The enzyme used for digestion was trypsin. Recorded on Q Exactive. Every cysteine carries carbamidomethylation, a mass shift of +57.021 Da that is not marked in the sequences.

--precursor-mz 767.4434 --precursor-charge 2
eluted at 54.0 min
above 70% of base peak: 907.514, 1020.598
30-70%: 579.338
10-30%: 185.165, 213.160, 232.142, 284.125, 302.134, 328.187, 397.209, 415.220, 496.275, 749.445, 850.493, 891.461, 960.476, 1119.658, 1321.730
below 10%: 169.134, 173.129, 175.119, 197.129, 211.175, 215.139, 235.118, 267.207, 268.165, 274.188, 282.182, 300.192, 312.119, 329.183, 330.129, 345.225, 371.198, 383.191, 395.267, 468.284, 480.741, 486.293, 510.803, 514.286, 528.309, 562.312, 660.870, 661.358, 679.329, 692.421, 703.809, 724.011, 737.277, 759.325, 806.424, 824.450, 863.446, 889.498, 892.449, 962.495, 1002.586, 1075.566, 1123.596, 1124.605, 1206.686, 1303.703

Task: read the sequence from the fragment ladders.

Precursor m/z = 767.4434, charge = 2+, neutral mass = 1532.872 Da.

y series, read from the C-terminus, starting from water plus a proton (19.018):
y1 175.119: +156.101 = R
y2 232.142: +57.023 = G
y3 345.225: +113.083 = L/I
y5 579.338: +234.113 = perhaps A + Y, or F + S, or H + P (order unknown)
y6 692.421: +113.083 = L/I
y7 749.445: +57.024 = G
y8 850.493: +101.048 = T
y9 907.514: +57.021 = G
y10 1020.598: +113.084 = L/I
y11 1119.658: +99.060 = V
y13 1321.730: +202.072 = perhaps A + M, or D + S (order unknown)
From the last y ion up to MH+: 212.15 = perhaps L/I + V (order unknown)

We read the b series from the N-terminus, starting from a proton (1.007):
b2 213.160: +212.153 = perhaps L/I + V (order unknown)
b3 328.187: +115.027 = D
b4 415.220: +87.033 = S
b5 514.286: +99.066 = V

So far the sequence reads <gap 212.153>DSVLGTGL<gap 234.113>LGR, with masses in place of the unread parts. L = Leu or Ile.

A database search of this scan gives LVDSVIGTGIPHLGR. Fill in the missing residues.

- LV: calculated 212.152, observed 212.153
- PH: calculated 234.112, observed 234.113
Whole peptide: calculated 1532.867 Da, measured 1532.872.

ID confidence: confident
Peak annotations:
907.51,y9
1020.60,y10
579.34,y5
185.17,a2
397.21,b4-H2O
415.22,b4
1321.73,y13
749.45,y7
213.16,b2
850.49,y8
496.28,b5-H2O
284.13,internal VDS-H2O
1119.66,y11
328.19,b3
302.13,internal VDS
232.14,y2
486.29,a5
514.29,b5
889.50,y9-H2O
175.12,y1
1002.59,y10-H2O
345.23,y3
562.31,y5-NH3
692.42,y6
824.45,b9-H2O
329.18,internal IGTG
268.17,internal GIP
300.19,a3
510.80,y10++
235.12,internal PH